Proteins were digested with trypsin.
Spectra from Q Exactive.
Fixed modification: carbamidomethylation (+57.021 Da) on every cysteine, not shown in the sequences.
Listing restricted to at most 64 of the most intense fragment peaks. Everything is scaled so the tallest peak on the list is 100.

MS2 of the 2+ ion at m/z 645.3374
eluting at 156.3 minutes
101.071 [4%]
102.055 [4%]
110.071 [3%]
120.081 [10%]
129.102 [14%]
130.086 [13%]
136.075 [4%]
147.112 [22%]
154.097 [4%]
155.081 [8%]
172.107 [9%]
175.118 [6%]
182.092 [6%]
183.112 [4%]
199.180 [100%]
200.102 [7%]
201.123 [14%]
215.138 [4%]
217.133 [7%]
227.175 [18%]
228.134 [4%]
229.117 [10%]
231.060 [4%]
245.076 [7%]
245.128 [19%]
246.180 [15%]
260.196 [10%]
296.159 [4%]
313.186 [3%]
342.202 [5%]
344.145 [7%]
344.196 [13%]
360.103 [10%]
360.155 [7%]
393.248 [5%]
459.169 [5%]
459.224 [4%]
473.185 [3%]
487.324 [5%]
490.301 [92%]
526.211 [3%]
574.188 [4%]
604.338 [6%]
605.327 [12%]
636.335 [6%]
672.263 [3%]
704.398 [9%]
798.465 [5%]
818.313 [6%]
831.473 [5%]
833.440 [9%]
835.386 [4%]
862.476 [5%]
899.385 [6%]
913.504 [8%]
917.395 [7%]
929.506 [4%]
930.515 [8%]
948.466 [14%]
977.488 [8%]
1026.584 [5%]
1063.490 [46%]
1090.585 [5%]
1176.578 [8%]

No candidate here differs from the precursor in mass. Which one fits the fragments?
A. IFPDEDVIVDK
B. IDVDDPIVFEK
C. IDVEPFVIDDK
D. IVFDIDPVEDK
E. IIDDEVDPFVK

E - IIDDEVDPFVK.

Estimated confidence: very high, 99%
What each peak is:
199.180 a2
490.301 y4
1063.490 y9
147.112 y1
245.128 int PF
227.175 b2
246.180 y2
129.102 y1-H2O
201.123 int ID-CO
948.466 y8
130.086 y1-NH3
344.196 int PFV
605.327 y5
360.103 int DDE
229.117 int ID
120.081 immonium F
704.398 y6
833.440 y7
1176.578 y10
245.076 int DE
344.145 int IDD
217.133 int PF-CO
360.155 int DPF
393.248 y3
459.169 int DDEV
342.202 b3
231.060 int DD
459.224 int VDPF
102.055 immonium E
473.185 int IDDE